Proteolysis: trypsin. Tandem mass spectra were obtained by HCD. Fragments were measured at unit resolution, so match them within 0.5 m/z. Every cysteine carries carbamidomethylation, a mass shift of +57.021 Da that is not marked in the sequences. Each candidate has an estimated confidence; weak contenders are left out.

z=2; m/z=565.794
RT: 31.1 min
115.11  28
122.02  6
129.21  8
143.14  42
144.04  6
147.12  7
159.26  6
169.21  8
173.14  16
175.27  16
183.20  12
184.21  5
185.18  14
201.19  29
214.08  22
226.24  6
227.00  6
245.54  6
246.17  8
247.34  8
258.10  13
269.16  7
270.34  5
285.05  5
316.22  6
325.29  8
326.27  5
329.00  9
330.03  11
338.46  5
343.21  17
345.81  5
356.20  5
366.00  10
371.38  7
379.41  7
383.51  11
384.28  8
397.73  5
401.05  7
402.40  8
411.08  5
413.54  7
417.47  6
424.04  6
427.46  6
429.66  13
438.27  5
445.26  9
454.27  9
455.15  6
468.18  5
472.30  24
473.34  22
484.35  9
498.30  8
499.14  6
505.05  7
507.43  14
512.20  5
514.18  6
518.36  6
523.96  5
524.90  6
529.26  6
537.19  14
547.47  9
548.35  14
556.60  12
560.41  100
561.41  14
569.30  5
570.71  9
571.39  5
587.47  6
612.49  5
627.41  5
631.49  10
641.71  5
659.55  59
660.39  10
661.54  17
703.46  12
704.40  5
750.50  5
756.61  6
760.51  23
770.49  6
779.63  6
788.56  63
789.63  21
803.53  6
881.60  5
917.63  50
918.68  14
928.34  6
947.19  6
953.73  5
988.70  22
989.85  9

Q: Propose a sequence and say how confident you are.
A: AAAEEVSAQVR
Estimated confidence: 0.99

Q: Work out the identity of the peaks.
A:
  175.27 y1
  402.40 y3
  473.34 y4
  560.41 y5
  659.55 y6
  788.56 y7
  917.63 y8
  988.70 y9
  143.14 b2
  214.08 b3
  343.21 b4
  472.30 b5
  571.39 b6
  770.49 y7-18
  325.29 b4-18
  454.27 b5-18
  115.11 a2
  561.41 y5 13C
  660.39 y6 13C
  789.63 y7 13C
  918.68 y8 13C
  989.85 y9 13C